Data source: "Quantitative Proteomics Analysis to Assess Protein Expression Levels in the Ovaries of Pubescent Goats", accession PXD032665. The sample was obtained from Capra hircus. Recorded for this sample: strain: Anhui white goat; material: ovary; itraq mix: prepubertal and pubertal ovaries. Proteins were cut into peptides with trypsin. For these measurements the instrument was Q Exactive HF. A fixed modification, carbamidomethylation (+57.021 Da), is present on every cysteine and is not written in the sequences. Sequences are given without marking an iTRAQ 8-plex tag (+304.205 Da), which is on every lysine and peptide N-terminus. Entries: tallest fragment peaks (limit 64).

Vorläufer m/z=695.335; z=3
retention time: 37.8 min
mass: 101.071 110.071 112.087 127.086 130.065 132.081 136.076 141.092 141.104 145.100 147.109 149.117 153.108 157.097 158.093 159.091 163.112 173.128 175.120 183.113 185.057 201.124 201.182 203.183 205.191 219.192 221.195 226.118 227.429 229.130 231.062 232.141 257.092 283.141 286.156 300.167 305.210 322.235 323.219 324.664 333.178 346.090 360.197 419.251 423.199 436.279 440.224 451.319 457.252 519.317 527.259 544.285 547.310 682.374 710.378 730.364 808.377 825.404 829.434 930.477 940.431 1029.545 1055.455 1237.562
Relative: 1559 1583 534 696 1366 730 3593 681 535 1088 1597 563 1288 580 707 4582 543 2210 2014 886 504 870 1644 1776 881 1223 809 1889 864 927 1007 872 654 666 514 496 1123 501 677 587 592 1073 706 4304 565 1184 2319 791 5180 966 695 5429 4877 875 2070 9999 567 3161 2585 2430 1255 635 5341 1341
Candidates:
1. NQYDN[Deamidated]DVTVWSPQGR (confidence 0.99)
Modified residues: deamidation on N5; Elemental formula: C83[13C]7H134N25[15N]O31; Monoisotopic mass: 2082.9914 Da; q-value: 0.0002; From protein: Proteasome subunit alpha type (PSMA1, A0A8C2S4C6); Taxon: Capra hircus; Precursor neutral mass: 2082.983 Da; Residues the ladder does not order: none
Matched peaks:
ion	m/z
imm. Q	101.071
imm. R-NH3	112.087
imm. Y	136.076
y1-NH3	158.093
imm. W	159.091
internal VT-CO	173.128
y1	175.120
internal VT-H2O	183.113
internal VT	201.124
internal PQ	226.118
y4^2+	229.130
internal DN[Deamidated]	231.062
y2	232.141
internal PQG	283.141
internal VW	286.156
internal DN[Deamidated]D	346.090
y3	360.197
b1	419.251
y4-NH3	440.224
y4	457.252
a2	519.317
y5-NH3	527.259
y5	544.285
b2	547.310
a3	682.374
b3	710.378
y6	730.364
b4-NH3	808.377
b4	825.404
y7	829.434
y8	930.477
b5	940.431
y9	1029.545
b6	1055.455
b8-H2O	1237.562